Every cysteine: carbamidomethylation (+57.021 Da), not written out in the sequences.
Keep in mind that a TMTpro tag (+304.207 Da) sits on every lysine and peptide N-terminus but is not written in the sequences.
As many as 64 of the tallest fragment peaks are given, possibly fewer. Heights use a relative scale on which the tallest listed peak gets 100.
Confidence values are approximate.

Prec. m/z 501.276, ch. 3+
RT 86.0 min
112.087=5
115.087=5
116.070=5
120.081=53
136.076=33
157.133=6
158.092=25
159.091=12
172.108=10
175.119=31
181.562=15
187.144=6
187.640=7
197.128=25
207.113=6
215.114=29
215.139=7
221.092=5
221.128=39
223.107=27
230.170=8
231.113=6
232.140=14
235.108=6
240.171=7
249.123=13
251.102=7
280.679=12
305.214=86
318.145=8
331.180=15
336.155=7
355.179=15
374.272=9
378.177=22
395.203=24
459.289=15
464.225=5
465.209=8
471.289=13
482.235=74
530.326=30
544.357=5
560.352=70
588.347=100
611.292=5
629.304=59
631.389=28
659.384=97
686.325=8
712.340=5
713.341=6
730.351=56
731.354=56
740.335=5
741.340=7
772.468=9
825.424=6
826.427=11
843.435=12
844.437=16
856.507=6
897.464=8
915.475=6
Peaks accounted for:
ion	m/z
immonium R-NH3	112.087
immonium F	120.081
immonium Y	136.076
y1-NH3	158.092
immonium W	159.091
y1	175.119
LT-CO internal	187.144
LT-H2O internal	197.128
FS-CO internal	207.113
y2-NH3	215.114
LT internal	215.139
YG internal	221.092
TF-CO internal	221.128
SY-CO internal	223.107
TF-H2O internal	231.113
y2	232.140
FS internal	235.108
TF internal	249.123
SY internal	251.102
tag ion	305.214
TFS-H2O internal	318.145
TFS internal	336.155
a1	374.272
y3-NH3	378.177
y3	395.203
y4-H2O	464.225
y4-NH3	465.209
y4	482.235
a2	560.352
b2	588.347
y5-H2O	611.292
y5	629.304
a3	631.389
b3	659.384
y6-H2O	712.340
y6	730.351
b4	772.468
y7-H2O	825.424
y7	843.435
Peptide call: PWALTFSYGR [high, 99%]
Mods: only the fixed ones | Formula: C66[13C]7H105N15[15N]2O17 | Monoisotopic mass: 1500.8050 Da | Explained intensity: 78% | Cleavages seen: 8 of 9 | Measured neutral mass: 1500.806 Da

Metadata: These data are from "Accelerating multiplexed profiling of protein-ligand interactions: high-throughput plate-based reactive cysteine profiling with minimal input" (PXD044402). Origin (species): Homo sapiens. Sample conditions: strain: HEK293T; material: cell lysate; extract: DBIA-labelled cysteine peptides, streptavidin enrichment. Digestion protease: trypsin. The spectra come from Orbitrap Eclipse, and fragmentation was by HCD.